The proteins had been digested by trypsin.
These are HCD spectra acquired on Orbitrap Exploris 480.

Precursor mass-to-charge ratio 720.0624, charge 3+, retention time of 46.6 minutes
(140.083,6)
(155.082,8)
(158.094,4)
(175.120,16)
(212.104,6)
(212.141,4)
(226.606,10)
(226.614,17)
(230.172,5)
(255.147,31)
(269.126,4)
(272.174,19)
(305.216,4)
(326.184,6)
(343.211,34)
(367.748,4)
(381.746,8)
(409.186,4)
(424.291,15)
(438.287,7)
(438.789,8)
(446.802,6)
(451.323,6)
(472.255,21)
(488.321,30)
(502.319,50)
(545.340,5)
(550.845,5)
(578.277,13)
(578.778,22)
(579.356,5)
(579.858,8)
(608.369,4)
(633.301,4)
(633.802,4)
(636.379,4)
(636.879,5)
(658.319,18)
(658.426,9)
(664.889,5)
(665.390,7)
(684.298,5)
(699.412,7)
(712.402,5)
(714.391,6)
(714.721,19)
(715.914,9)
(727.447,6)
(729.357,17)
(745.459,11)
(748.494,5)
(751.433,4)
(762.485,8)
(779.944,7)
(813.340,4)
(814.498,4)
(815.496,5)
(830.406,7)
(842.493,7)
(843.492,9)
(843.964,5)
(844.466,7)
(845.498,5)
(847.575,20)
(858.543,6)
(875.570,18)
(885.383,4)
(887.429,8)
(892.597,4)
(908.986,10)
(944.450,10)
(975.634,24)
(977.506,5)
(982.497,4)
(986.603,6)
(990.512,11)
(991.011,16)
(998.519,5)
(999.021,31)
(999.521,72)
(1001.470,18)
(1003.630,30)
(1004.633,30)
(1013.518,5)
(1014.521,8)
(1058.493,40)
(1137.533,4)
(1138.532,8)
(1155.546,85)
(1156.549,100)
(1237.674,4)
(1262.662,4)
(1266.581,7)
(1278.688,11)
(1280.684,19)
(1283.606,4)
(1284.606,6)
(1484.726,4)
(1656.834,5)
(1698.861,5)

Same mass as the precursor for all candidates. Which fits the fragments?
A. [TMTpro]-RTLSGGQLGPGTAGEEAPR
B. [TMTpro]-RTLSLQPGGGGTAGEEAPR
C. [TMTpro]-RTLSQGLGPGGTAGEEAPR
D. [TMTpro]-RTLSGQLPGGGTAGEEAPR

B, sequence [TMTpro]-RTLSLQPGGGGTAGEEAPR. Matches among the b and y ions: 13 for A, 25 for B, 14 for C and 16 for D.

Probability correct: 99%
Peak assignments:
ion	m/z
y13+ M+1	1156.55
y13+	1155.55
b6++	502.32
y12+	1058.49
y3+	343.21
y2-NH3+	255.15
b6+ M+1	1004.63
b6+	1003.63
a6+	975.63
y4+	472.26
a5+	847.58
y2+	272.17
b5+	875.57
y11+	1001.47
y6+	658.32
y7+	729.36
y1+	175.12
y13++	578.28
b4-NH3+	745.46
y10+	944.45
b3-NH3+	658.43
int(PG)	155.08
b4++	381.75
y9+	887.43
b5++ M+1	438.79
b4+	762.49
b15++ M+1	844.47
y14-NH3+	1266.58
b5++	438.29
y8+	830.41
b11++ M+1	665.39
y3-NH3+	326.18
b5-NH3+	858.54
y14+ M+1	1284.61
int(PGG)	212.10
prec-NH3+++	714.39
b6-NH3+	986.60
b7++	550.85
b8++	579.36
b2-NH3+	545.34
b11++	664.89
b15++	843.96
b10++ M+1	636.88
cleaved tag	305.22
int(PGGG)	269.13
y1-NH3+	158.09
y13-H2O+	1137.53
y14-H2O++ M+1	633.80
y14+	1283.61
y14-H2O++	633.30
b10++	636.38